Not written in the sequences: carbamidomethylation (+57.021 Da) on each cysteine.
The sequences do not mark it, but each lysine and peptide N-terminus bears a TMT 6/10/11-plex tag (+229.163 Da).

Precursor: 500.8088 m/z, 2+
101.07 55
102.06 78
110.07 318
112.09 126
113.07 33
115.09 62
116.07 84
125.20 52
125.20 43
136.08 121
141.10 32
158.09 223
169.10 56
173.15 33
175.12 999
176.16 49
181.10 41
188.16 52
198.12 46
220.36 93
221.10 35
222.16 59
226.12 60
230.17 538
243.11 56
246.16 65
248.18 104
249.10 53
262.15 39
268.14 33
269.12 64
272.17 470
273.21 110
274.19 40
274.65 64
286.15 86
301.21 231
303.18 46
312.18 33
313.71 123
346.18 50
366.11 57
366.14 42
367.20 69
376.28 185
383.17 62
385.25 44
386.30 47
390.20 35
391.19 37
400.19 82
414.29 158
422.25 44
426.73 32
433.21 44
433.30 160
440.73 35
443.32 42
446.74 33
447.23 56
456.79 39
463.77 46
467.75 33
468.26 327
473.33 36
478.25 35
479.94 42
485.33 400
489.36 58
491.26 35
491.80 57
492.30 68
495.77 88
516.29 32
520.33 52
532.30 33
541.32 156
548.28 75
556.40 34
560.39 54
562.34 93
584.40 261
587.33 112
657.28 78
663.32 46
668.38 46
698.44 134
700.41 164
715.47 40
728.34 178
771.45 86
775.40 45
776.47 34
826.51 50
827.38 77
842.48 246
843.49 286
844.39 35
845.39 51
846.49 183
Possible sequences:
1. AIAVNQR [99%]
Molecular formula: C40[13C]4H78N13[15N]O12
Mass error: +0.2 ppm
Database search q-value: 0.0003
Observed mass: 999.603 Da
Order not shown by the fragments: none
Peak labels:
- y1, 175.12
- y2, 303.18
- y4, 516.29
- y5, 587.33
- y6, 700.41
- b1, 301.21
- b2, 414.29
- b3, 485.33
- b4, 584.40
- b5, 698.44
- y1-17, 158.09
- y2-17, 286.15
- y3-17, 400.19
- a1, 273.21
- a2, 386.30
- a4, 556.40
- p-18^2, 491.80
- p-17^2, 492.30
- imm(Q), 101.07
- imm(R-17), 112.09
- whole tag, 230.17

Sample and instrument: Sample source (organism): Oceanidesulfovibrio marinus. Recorded for this sample: run type: fraction series; strain: CS1; material: cells. Protein digestion was performed with trypsin. Instrument: Q Exactive Plus (fragmentation by HCD).